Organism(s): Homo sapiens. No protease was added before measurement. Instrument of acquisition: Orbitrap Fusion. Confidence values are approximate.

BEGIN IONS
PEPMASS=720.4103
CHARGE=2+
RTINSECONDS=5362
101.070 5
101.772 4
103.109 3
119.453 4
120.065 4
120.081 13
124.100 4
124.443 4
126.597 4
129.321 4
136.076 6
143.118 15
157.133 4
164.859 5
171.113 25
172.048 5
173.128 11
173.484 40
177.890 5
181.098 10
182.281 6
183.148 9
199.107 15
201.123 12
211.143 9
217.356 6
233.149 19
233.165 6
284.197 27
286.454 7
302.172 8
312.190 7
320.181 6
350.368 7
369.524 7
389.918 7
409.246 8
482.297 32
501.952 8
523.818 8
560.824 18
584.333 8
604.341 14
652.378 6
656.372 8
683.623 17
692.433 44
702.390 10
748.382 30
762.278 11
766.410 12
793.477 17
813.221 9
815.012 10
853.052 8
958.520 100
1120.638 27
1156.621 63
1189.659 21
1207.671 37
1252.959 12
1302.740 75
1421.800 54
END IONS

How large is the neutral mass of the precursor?
A neutral mass of 1438.806 Da follows from (m/z − 1.00728) × 2.

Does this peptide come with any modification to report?
None to report.

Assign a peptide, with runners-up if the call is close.
1. GLLPTPITQQASLT, 99%

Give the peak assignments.
y9 958.52
b13-H2O 1302.74
y11 1156.62
b7 692.43
b12 1207.67
b5 482.30
y7 748.38
b3 284.20
b11 1120.64
b2 171.11
b12-H2O 1189.66
y2 233.15
b8 793.48
int(PT) 199.11
a2 143.12
int(SL) 201.12
int(SL-CO) 173.13
int(PT-H2O) 181.10
int(LP-CO) 183.15
int(LP) 211.14
int(LPTP) 409.25
y3-H2O 302.17
int(LPT) 312.19
y3 320.18
imm Q 101.07
y1 120.07

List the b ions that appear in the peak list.
b2, b3, b5, b7, b8, b11 and b12.

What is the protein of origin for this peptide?
Protein PRRC1 (PRRC1, Q96M27), residues 165 to 178.

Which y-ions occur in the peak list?
y1, y2, y3, y7, y9 and y11.

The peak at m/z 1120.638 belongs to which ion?
m/z 1120.638 = b11; the first 11 residues (GLLPTPITQQA), charge 1+.